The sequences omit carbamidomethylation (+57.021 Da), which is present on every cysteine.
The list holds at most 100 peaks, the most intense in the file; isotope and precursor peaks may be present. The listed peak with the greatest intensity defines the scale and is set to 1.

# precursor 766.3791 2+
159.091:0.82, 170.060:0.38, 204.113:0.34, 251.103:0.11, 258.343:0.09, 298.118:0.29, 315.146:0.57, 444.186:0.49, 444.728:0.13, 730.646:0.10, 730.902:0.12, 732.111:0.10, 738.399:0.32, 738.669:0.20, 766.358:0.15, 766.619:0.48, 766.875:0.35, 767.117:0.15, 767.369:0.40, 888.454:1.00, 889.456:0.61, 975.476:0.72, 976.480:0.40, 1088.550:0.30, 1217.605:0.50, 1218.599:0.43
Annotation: 888.454 is y7, 444.728 is y7²⁺, 975.476 is y8, 1088.550 is y9, 1217.605 is y10, 315.146 is b2, 444.186 is b3, 298.118 is b2-NH3, 159.091 is immonium W, 889.456 is y7 iso1, 976.480 is y8 iso1, 1218.599 is y10 iso1
What it could be: {"WQELSPETSGK(+114.04)R": "90%"}
Mods: a diglycine remnant of ubiquitin on K11 | Elemental formula: C65H102N20O23 | Precursor error: +0.6 ppm | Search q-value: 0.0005 | Organism: Mus musculus | Measured neutral mass: 1530.744 Da | Residues the ladder does not order: W1-Q2, P6-R12

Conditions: Sampled organism(s): Mus musculus. Urea lysis, DTT reduction, iodoacetamide alkylation, trypsin digestion, C18 desalting, K-ε-GG antibody enrichment (PTMScan); nanoLC on 30 cm C18 column, Q Exactive Plus data-dependent top 10, positive mode. Recorded for this sample: material: macrophages; treatment: vehicle (PBS); extract: K-ε-GG ubiquitin remnant peptide enrichment. Digested with trypsin. Frag. method: HCD.